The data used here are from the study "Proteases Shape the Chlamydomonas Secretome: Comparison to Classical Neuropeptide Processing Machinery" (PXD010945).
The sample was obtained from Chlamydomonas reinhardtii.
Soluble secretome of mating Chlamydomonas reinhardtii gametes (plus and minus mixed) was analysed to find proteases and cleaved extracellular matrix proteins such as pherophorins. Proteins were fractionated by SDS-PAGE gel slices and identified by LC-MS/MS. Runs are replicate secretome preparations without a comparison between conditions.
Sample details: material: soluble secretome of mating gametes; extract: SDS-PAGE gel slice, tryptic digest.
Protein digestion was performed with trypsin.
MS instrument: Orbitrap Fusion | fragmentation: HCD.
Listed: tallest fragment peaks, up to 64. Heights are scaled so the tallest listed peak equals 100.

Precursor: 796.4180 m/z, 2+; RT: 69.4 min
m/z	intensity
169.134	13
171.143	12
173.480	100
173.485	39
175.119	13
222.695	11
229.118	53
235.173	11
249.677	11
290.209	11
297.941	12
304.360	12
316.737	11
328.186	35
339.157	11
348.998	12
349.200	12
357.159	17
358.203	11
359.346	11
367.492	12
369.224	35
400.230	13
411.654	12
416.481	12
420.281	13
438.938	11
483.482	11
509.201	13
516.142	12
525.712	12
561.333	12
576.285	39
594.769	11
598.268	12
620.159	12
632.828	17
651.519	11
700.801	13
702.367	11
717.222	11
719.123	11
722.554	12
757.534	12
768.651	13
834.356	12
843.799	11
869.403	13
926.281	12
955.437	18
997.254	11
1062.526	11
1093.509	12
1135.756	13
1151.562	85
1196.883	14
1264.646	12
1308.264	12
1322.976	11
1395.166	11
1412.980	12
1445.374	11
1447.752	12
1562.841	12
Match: VEVLPVC(+57.02)TGPGNPPR - good
Mods: carbamidomethylation on C7
Calculated mass: 1590.8188 Da
Bonds covered: 6 of 14
Protein's organism: Chlamydomonas reinhardtii
Measured neutral mass: 1590.821 Da
Order taken from the database: V1-E2, P5-V6, C7-N12
Peak identities: y11 = 1151.562, b2 = 229.118, y11 2+ = 576.285, b3 = 328.186, y3 = 369.224, y9 = 955.437, int. PVC(+57.02) = 357.159, y12 2+ = 632.828, y1 = 175.119, y12 = 1264.646